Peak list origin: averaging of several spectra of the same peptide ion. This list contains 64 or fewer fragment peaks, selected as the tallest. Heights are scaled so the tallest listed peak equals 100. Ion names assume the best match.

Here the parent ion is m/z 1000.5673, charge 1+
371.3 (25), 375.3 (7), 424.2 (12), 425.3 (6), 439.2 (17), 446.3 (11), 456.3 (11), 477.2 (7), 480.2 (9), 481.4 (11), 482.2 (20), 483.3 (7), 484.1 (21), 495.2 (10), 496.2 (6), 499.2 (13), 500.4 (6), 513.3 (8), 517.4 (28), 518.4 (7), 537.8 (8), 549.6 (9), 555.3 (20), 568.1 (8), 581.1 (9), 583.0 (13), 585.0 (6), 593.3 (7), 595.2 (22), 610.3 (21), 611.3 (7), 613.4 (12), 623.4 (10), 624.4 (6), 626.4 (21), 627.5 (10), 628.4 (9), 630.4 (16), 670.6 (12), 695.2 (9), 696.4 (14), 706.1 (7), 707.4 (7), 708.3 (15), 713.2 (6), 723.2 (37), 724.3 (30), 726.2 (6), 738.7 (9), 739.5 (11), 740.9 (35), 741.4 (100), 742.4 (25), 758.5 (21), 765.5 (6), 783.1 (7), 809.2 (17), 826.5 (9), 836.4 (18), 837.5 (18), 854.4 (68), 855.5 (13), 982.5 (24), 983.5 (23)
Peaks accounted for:
- 371.3: b3+
- 446.3: y4+
- 456.3: a4+
- 517.4: y5+
- 518.4: y5+ iso1
- 555.3: b5+
- 626.4: b6+
- 627.5: b6+ iso1
- 630.4: y6+
- 723.2: b7-H2O+
- 741.4: b7+
- 742.4: b7+ iso1
- 758.5: y7+
- 826.5: a8+
- 836.4: b8-H2O+
- 854.4: b8+
- 855.5: b8+ iso1
- 982.5: prec-H2O+
Sequence: LEQIAADIK
Posterior probability: 99%
Alternative assignments: none in contention
Modifications: none
Chemical formula: C44H77N11O15
Calculated monoisotopic mass: 999.5601 Da
Backbone bonds with an ion: 7 of 8
Protein: Chaperone SurA (surA, P0ABZ6)
Position in protein: 307-315

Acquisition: Sample source (organism): Escherichia coli. The peptide ions were fragmented by CID. The fragment scans are low resolution (about ±0.5 m/z).